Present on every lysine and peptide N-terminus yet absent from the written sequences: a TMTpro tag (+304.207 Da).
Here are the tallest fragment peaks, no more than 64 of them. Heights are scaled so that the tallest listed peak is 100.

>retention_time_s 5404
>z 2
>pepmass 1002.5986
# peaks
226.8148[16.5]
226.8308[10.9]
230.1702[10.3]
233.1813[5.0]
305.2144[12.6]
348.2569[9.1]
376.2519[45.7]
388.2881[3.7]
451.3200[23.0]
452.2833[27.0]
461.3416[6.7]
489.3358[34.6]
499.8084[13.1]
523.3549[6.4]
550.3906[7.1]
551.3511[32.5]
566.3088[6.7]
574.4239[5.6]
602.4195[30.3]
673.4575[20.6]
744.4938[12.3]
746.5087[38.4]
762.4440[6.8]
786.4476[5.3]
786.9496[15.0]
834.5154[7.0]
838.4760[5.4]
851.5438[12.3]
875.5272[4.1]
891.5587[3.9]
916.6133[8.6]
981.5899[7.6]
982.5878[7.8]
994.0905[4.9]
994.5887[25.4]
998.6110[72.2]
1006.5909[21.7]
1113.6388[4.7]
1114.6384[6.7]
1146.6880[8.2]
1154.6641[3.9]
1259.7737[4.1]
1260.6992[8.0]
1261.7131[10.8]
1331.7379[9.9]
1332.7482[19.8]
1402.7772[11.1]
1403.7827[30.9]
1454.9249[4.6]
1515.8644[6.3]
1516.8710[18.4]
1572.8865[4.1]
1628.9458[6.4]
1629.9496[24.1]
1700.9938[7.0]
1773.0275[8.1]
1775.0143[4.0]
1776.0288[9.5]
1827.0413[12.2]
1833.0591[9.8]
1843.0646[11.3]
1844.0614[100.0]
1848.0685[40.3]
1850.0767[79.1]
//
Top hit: ALLAAFDFPFRK - very strong, 99%
Elemental formula: C85[13C]14H152N18[15N]4O21 | Calculated monoisotopic mass: 2003.1853 Da | Mass error: -1.3 ppm | Explained intensity: 38% | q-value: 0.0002 | Neutral mass: 2003.183 Da | Residues the ladder does not order: P9-R11
What each peak is: 998.6110: y5, 376.2519: b1, 489.3358: b2, 602.4195: b3, 451.3200: y1, 1006.5909: b7, 673.4575: b4, 305.2144: intact tag, 851.5438: y4, 744.4938: b5, 1402.7772: y9, 1261.7131: y7 isotope, 1331.7379: y8, 348.2569: a1, 1260.6992: y7, 982.5878: y5-NH3 isotope, 981.5899: y5-NH3, 834.5154: y4-NH3, 461.3416: a2, 1628.9458: y11, 1515.8644: y10, 574.4239: a3, 994.0905: p-NH3²⁺, 1113.6388: y6, 891.5587: b6

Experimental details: Enzyme used for proteolysis: trypsin. Mass spectrometer used: Orbitrap Fusion Lumos.